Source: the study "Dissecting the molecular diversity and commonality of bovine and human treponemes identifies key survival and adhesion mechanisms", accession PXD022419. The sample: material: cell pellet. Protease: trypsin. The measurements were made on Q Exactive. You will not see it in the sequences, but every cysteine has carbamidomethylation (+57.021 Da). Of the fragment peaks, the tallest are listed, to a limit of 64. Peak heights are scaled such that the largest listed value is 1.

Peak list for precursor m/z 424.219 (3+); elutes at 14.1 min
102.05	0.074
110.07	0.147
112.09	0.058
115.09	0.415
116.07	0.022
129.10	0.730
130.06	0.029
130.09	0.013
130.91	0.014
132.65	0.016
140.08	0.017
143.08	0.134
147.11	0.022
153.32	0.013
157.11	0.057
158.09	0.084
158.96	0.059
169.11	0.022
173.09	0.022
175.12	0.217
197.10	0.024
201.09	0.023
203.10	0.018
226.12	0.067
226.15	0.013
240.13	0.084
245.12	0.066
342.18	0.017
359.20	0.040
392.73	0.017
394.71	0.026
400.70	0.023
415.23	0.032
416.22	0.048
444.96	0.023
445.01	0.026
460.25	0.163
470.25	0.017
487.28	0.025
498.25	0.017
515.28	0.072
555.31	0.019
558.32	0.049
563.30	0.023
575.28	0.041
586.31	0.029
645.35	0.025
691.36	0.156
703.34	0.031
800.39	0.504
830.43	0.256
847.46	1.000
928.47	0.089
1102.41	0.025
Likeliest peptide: AAAEKPQDTPSR
Certainty: confident
Theoretical neutral mass: 1269.6313 Da
Bonds covered: 7 of 11
From protein: Tetratricopeptide repeat protein (HMPREF9195_01778, A0AA87NQC7)
Measured neutral mass: 1269.635 Da
Order not fixed by the main ion series: A3-K5, P10-S11
What each peak is:
102.05: immonium E
112.09: immonium R-NH3
115.09: a2
143.08: b2
157.11: y1-H2O
158.09: y1-NH3
175.12: y1
245.12: y2-NH3
342.18: y3-NH3
359.20: y3
400.70: y7^2+
460.25: y4
575.28: y5
703.34: y6
800.39: y7